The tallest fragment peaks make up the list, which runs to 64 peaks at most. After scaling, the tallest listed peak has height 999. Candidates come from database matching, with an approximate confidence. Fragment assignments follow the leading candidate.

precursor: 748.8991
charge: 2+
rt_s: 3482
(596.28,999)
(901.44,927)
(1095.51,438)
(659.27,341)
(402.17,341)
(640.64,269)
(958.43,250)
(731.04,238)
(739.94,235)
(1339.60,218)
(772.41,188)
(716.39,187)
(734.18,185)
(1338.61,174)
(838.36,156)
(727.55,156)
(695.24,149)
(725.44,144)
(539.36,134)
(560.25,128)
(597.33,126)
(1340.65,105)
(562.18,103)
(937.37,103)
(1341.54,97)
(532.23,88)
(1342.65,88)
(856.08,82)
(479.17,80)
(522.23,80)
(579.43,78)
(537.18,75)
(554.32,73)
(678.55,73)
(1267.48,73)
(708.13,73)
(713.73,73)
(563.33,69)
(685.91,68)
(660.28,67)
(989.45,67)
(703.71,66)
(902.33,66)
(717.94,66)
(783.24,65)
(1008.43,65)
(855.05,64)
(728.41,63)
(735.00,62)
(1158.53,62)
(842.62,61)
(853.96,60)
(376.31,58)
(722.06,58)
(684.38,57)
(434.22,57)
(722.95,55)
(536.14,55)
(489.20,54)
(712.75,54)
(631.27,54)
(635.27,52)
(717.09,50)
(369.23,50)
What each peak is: y6 596.28, y7 725.44, y8 838.36, y9 937.37, y10 1008.43, y11 1095.51, b2 402.17, b3 489.20, b4 560.25, b5 659.27, b6 772.41, b7 901.44, b8 958.43, y5-NH3 522.23, a4 532.23, a5 631.27, y5 or y11-H2O++ 539.36, precursor-H2O++ 739.94, y6 iso1 597.33, b5 iso1 660.28, b7 iso1 902.33
Possible peptides:
1. (+229.16)-GDSAVIEGPP(+15.99)GPR	60%
2. (+229.16)-GDSAVIEGP(+15.99)PGPR	10%

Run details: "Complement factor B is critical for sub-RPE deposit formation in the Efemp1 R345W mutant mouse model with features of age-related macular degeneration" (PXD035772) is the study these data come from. Species sampled: Mus musculus. The enzyme used for digestion was trypsin. For these measurements the instrument was Orbitrap Fusion Lumos and fragmentation was done by CID. Fragment masses are of low resolution, good to about 0.5 m/z.